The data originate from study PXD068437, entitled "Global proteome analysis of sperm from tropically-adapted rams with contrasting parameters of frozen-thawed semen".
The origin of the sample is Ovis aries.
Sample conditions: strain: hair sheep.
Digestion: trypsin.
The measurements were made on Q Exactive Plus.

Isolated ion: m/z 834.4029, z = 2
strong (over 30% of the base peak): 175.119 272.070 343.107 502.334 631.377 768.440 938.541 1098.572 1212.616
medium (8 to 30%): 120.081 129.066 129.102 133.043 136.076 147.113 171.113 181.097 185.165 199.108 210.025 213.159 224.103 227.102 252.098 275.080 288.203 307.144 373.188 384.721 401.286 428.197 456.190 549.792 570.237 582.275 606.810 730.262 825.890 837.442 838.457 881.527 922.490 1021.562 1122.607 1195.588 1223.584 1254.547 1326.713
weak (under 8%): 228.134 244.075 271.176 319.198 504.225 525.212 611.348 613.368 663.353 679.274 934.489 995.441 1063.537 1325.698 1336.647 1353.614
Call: [Gln->pyro-Glu]-QC[Carbamidomethyl]ALNC[Carbamidomethyl]GLHETLLR
Confidence: near certain
Modifications: cyclisation to pyroglutamate on the N-terminus, carbamidomethylation on C2 and carbamidomethylation on C6
Calculated mass: 1666.7919 Da
Cleavages seen: 12 of 13
Order not fixed by the main ion series: Q1-C2
Ion assignments: 133.04: imm(C(cam)), 171.11: internal GL, 175.12: y1+, 228.13: internal LN, 244.08: a2+, 271.18: y2-NH3+, 272.07: b2+, 275.08: internal NC[Carbamidomethyl], 288.20: y2+, 343.11: b3+, 401.29: y3+, 428.20: a4+, 456.19: b4+, 502.33: y4+, 549.79: y9++, 570.24: b5+, 606.81: y10++, 613.37: y5-H2O+, 631.38: y5+, 663.35: y11++, 730.26: b6+, 768.44: y6+, 825.89: prec-NH3++, 881.53: y7+, 938.54: y8+, 1098.57: y9+, 1195.59: y10-NH3+, 1212.62: y10+, 1325.70: y11+